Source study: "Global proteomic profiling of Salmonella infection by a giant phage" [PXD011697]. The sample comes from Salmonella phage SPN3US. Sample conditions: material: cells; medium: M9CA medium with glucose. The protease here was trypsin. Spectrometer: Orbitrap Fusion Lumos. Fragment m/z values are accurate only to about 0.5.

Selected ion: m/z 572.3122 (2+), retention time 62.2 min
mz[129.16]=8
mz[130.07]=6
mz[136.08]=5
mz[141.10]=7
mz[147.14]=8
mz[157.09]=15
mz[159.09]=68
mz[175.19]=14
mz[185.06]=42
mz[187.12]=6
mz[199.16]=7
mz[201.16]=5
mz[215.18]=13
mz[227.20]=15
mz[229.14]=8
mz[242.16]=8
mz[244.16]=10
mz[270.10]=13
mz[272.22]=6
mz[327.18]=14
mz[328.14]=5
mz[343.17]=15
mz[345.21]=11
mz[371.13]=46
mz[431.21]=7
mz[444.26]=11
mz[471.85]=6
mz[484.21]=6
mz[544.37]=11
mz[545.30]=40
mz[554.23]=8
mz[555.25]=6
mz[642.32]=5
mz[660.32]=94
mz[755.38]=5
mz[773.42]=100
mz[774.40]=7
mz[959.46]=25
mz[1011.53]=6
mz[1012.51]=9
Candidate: (+26)-TGWLDTVAVR
Assignment confidence: 0.85
Other contenders: none close
Modified residues: an acetaldehyde adduct on the N-terminus
Error: +1.3 ppm
Intensity explained: 74%
Backbone bonds with an ion: 7 of 9
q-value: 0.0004
Precursor neutral mass: 1142.610 Da
Stretches of unproven order: T1-G2, A8-V9
Fragment annotation: 773.42 = y7 | 660.32 = y6 | 159.09 = immonium W | 371.13 = b3 | 185.06 = b2 | 545.30 = y5 | 959.46 = y8 | 157.09 = a2 or y1-H2O | 343.17 = a3 | 327.18 = y3-H2O | 175.19 = y1 | 345.21 = y3 | 444.26 = y4 | 774.40 = y7+i | 484.21 = b4 | 642.32 = y6-H2O | 755.38 = y7-H2O